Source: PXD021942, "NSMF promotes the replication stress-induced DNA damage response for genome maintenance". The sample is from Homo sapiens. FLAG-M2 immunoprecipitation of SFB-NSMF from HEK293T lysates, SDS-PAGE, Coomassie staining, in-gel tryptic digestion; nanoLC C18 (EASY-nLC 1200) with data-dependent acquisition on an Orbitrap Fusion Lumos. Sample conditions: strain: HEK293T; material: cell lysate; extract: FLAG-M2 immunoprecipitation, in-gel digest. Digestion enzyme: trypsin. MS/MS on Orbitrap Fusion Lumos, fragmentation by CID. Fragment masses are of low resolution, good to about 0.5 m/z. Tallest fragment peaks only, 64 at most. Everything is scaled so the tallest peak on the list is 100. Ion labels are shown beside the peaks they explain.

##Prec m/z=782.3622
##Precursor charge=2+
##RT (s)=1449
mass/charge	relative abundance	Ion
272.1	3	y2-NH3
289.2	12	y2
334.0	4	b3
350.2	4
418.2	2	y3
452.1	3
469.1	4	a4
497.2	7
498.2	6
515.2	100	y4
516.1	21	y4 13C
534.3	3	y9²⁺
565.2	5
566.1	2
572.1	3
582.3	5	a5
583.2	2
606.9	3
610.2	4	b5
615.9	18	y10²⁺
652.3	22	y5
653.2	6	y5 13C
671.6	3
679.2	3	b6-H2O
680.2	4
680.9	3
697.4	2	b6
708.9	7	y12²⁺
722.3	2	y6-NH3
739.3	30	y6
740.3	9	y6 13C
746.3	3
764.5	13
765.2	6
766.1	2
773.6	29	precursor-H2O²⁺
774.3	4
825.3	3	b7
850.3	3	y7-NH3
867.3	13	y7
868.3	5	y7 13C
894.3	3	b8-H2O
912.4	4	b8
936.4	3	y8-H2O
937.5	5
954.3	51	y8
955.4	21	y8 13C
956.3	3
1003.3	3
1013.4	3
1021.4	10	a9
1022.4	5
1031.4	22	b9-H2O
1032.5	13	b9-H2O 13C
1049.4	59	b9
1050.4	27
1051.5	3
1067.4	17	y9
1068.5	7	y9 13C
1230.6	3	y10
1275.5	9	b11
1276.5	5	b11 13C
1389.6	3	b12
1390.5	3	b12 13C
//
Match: FGEYLSQSHPENR [very strong, 99%]
Formula: C68H98N20O23
Calculated mass: 1562.7114 Da
Taxon: Homo sapiens
Neutral mass: 1562.710 Da
Termini: one end was not made by the enzyme